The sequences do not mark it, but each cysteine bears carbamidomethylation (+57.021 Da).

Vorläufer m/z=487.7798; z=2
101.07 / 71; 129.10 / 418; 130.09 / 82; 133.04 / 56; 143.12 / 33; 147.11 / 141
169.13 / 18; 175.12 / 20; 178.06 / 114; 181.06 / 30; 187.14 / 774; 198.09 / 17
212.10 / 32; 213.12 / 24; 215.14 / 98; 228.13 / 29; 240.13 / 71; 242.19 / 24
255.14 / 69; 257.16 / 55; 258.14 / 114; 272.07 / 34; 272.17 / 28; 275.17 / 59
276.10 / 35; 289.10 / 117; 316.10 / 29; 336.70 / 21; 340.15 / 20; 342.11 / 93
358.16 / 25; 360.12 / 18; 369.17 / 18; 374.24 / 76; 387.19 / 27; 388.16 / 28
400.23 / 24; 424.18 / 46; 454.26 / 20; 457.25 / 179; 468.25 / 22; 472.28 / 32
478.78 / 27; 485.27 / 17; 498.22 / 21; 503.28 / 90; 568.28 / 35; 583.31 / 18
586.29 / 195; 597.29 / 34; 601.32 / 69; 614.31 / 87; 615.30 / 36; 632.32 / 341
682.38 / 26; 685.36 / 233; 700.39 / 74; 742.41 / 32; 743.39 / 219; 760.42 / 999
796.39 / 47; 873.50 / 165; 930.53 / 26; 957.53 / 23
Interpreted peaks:
147.11  y1 +K
275.17  y2 +Q
374.24  y3 +V
503.28  y4 +E
632.32  y5 +E
760.42  y6 +K
873.50  y7 +L
215.14  b2 +TL
472.28  b4 +KE
601.32  b5 +E
700.39  b6 +V
129.10  y1-H2O
130.09  y1-NH3
257.16  y2-H2O
258.14  y2-NH3
485.27  y4-H2O
614.31  y5-H2O
742.41  y6-H2O
743.39  y6-NH3
454.26  b4-H2O
583.31  b5-H2O
682.38  b6-H2O
187.14  a2
228.13  int VQ
242.19  int LK
340.15  int EEV-H2O
358.16  int EEV
369.17  int KEE-H2O
387.19  int KEE
101.07  immonium Q
Top candidate: TLKEEVQK (confidence 99%)
Modified residues: none; Elemental formula: C42H75N11O15; Calculated mass: 973.5444 Da; Precursor mass error: +0.7 ppm; Bond coverage: 7 of 7; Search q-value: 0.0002; Precursor neutral mass: 973.545 Da; Order not fixed by the main ion series: none
Probable second peptide in the scan: CQVEGGAPR (2+), giving y1 175.12, y2 272.17, b2 289.10, b3 388.16, y4 400.23, y5 457.25, y6 586.29, y7 685.36

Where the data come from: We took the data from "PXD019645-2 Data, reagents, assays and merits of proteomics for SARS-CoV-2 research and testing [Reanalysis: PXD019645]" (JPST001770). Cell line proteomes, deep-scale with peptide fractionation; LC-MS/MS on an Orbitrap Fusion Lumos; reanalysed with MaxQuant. The sample was digested using trypsin. Measurements were performed with Orbitrap Fusion Lumos as the instrument.